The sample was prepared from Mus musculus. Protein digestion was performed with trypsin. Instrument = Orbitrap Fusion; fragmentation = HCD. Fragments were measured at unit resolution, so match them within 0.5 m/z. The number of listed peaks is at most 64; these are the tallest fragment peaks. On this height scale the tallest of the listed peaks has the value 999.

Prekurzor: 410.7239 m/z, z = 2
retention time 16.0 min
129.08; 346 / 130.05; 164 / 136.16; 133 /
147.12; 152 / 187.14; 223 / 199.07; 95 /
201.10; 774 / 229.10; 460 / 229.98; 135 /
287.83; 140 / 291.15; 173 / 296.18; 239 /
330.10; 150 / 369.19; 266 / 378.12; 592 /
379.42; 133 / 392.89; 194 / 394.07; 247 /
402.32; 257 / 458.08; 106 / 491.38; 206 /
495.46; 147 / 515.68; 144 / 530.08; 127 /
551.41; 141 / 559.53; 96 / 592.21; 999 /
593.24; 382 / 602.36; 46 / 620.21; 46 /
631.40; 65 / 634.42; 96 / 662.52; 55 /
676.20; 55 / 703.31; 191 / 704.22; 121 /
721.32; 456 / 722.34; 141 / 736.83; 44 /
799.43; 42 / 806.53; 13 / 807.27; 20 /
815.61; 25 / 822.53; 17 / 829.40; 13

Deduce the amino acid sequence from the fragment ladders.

The precursor's neutral mass is 819.433 Da, given m/z 410.7239 and charge 2+.

In the y series, reading runs from the C-terminus and begins at water plus a proton (19.018):
y1 147.12: +128.10 = K/Q
y3 291.15: +144.03 = a gap that may be G + S (this step gives no order)
y4 378.12: +86.97 = S
y5 491.38: +113.26 = L/I
y6 592.21: +100.83 = T
y7 721.32: +129.11 = E
Difference between MH+ and the last y ion: 99.12 = V

b ions, from the N-terminus, starting at a proton (1.007):
b2 229.10: +228.09 = a gap that may be D + L/I, or E + V, or M + P, or N + N (this step gives no order)
b3 330.10: +101.00 = T

Together the steps give VETLS[144.03 Da](K/Q), with each open stretch written as its mass. Read L as L or I.

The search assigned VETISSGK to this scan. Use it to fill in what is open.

SG weighs 144.053, for the gap of 144.03.
Peptide mass: 819.434 Da (calculated).

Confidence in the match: very strong, 99%
Peak identities: 129.08 (y1-18) | 147.12 (y1) | 187.14 (y2-17) | 201.10 (a2) | 229.10 (b2) | 291.15 (y3) | 330.10 (b3) | 378.12 (y4) | 491.38 (y5) | 592.21 (y6) | 593.24 (y6 isotope) | 703.31 (y7-18) | 721.32 (y7) | 722.34 (y7 isotope)